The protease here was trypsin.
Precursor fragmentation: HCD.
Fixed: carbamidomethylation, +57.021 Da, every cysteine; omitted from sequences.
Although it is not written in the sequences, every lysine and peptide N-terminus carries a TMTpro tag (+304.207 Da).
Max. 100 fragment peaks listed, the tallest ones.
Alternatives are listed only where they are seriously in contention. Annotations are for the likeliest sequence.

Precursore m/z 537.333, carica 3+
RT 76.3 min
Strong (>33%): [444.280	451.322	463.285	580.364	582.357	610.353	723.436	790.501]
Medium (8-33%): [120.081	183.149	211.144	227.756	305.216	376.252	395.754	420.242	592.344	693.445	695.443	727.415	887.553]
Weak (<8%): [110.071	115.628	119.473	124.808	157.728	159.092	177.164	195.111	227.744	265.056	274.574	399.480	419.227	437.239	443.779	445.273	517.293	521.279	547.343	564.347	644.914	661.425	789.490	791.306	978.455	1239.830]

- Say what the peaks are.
  F immonium at 120.081, int. IP-CO at 183.149, int. PP at 195.111, int. IP at 211.144, tag ion at 305.216, b1+ at 376.252, y4++ at 395.754, int. PPLE at 437.239, y5++ at 444.280, b2-H2O+ at 445.273, y1+ at 451.322, b2+ at 463.285, y2+ at 580.364, a3+ at 582.357, b3-H2O+ at 592.344, b3+ at 610.353, y3+ at 693.445, a4+ at 695.443, b4+ at 723.436, y4+ at 790.501, y5+ at 887.553

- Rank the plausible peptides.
  * ASFIPPLEK	99%

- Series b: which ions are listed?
  b1, b2, b3 and b4.

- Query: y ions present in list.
  y1, y2, y3, y4 and y5.

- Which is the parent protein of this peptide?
  Pigment epithelium-derived factor (SERPINF1, Q95121, Bos taurus), residues 150 to 158.

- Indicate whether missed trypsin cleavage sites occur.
  None were missed.